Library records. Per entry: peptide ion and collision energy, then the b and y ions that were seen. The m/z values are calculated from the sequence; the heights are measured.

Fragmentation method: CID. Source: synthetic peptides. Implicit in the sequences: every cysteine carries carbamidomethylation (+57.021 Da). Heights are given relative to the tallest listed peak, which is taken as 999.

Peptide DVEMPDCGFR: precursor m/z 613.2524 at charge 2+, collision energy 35
215.103	110	b2
322.187	20	y2
344.145	310	b3
376.163	90	y6(2+)
379.209	20	y3
441.683	50	y7(2+)
475.186	330	b4
506.205	260	y8(2+)
539.240	20	y4
555.739	10	y9(2+)
572.238	30	b5
654.266	40	y5
751.319	999	y6
882.360	350	y7
1011.402	120	y8
1051.386	40	b9

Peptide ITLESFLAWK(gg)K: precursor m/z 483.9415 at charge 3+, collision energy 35
147.113	50	y1
195.129	10	y2(2+)
215.139	170	b2
288.169	140	y3(2+)
323.687	300	y4(2+)
328.223	40	b3
380.229	130	y5(2+)
389.251	230	y2
453.763	110	y6(2+)
457.266	130	b4
497.279	60	y7(2+)
544.298	60	b5
561.801	180	y8(2+)
575.330	480	y3
618.343	999	y9(2+)
646.367	490	y4
652.356	40	b10(2+)
668.867	729	y10(2+)
691.366	210	b6
759.451	40	y5
804.450	160	b7
875.487	40	b8
993.552	10	y7
1061.567	10	b9

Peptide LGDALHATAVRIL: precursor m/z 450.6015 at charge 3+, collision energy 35
132.102	20	y1
171.113	90	b2
201.147	20	y3(2+)
286.140	50	b3
304.164	40	b6(2+)
336.724	20	y6(2+)
339.682	50	b7(2+)
357.177	30	b4
372.242	80	y7(2+)
390.206	40	b8(2+)
401.287	40	y3
425.725	30	b9(2+)
440.772	120	y8(2+)
470.261	10	b5
497.314	130	y9(2+)
500.355	50	y4
532.832	150	y10(2+)
553.309	40	b11(2+)
571.393	60	y5
590.346	629	y11(2+)
607.320	20	b6
609.851	250	b12(2+)
618.857	999	y12(2+)
672.440	60	y6
743.477	50	y7

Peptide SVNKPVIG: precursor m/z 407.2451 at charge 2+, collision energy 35
187.108	310	b2
189.123	70	y2
301.151	20	b3
314.195	20	y6(2+)
363.729	10	y7(2+)
369.729	569	b7(2+)
385.245	80	y4
429.246	20	b4
513.340	50	y5
625.367	300	b6
627.382	999	y6
738.451	30	b7

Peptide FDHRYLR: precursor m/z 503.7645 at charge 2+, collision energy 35
175.119	10	y1
372.717	999	y5(2+)
451.266	10	y3
832.410	20	b6

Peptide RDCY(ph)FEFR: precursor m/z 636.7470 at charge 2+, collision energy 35
272.135	110	b2
322.187	799	y2
432.166	10	b3
451.230	30	y3
476.157	10	b6(2+)
558.696	10	y7(2+)
598.298	70	y4
675.196	40	b4
822.264	90	b5
841.328	40	y5
951.307	999	b6
1001.359	180	y6
1098.375	160	b7
1116.386	110	y7